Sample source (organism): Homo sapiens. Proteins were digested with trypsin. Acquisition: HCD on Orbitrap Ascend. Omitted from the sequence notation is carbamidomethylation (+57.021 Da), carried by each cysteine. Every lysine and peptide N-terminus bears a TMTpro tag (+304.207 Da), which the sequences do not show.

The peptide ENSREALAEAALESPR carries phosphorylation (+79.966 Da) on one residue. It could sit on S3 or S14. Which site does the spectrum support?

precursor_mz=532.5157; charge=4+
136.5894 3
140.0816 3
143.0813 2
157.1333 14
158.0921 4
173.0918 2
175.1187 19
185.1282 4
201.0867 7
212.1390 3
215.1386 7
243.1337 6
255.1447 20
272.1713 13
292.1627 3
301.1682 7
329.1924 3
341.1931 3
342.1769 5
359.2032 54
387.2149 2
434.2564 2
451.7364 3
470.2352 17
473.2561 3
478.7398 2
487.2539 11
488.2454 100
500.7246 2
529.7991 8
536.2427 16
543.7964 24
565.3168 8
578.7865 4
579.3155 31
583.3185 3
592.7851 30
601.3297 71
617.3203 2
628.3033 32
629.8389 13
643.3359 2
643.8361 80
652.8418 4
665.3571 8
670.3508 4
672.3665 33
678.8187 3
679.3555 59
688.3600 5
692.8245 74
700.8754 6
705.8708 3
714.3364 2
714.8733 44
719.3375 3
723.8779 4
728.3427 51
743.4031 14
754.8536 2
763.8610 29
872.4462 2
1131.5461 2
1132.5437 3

The location is S3: ENS[+79.9663]REALAEAALESPR. The observation of y4 at 488.2454, y5 at 601.3297 and b9^2+ at 692.8245 is consistent with S3 and inconsistent with S14.

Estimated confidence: secure
Assignments: {"y2^2+": 136.5894, "internal-AA": 143.0813, "internal-AL-CO": 157.1333, "y1-NH3": 158.0921, "internal-EA-CO": 173.0918, "y1": 175.1187, "internal-AL": 185.1282, "internal-EA": 201.0867, "internal-LE-CO": 215.1386, "internal-LE": 243.1337, "y2-NH3": 255.1447, "y2": 272.1713, "y5-H2O^2+": 292.1627, "y5^2+": 301.1682, "y3-H2O": 341.1931, "y3-NH3": 342.1769, "y3": 359.2032, "b4-H3PO4^2+": 387.2149, "b1": 434.2564, "b5-H3PO4^2+": 451.7364, "y4-H2O": 470.2352, "b6-H3PO4^2+": 487.2539, "y4": 488.2454, "b5^2+": 500.7246, "b6^2+": 536.2427, "b7-H3PO4^2+": 543.7964, "b8-H3PO4^2+": 579.3155, "y5-H2O": 583.3185, "b7^2+": 592.7851, "y5": 601.3297, "b3-H3PO4": 617.3203, "b8^2+": 628.3033, "b9-H3PO4^2+": 643.8361, "y6": 672.3665, "b10-H3PO4^2+": 679.3555, "b9^2+": 692.8245, "b11-H3PO4^2+": 714.8733, "b10-H2O^2+": 719.3375, "b10^2+": 728.3427, "y7": 743.4031, "b11-H2O^2+": 754.8536, "b11^2+": 763.8610, "y8": 872.4462}